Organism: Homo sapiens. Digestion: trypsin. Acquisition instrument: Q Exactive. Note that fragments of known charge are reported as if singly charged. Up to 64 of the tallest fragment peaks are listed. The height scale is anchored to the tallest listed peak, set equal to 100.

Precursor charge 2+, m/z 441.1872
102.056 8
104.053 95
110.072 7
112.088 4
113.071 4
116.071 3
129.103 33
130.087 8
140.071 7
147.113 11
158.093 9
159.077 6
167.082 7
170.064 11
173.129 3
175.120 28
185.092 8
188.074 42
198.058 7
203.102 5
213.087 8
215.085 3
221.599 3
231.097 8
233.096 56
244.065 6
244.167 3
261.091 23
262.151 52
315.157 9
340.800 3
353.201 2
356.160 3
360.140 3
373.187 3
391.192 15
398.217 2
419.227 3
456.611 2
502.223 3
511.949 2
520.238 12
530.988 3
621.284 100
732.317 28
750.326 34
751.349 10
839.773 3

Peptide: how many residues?
Peptide length = 7 residues.

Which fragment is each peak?
imm E = 102.056, imm M = 104.053, imm R-NH3 = 112.088, y1-NH3 = 158.093, y1 = 175.120, int ET-CO = 203.102, int ET-H2O = 213.087, int ET = 231.097, a2 = 233.096, b2 = 261.091, y2 = 262.151, int ETE = 360.140, y3-H2O = 373.187, y3 = 391.192, y4-H2O = 502.223, y4 = 520.238, y5 = 621.284, y6-H2O = 732.317, y6 = 750.326

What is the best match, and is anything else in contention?
METEESR - confident

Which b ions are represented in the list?
b2.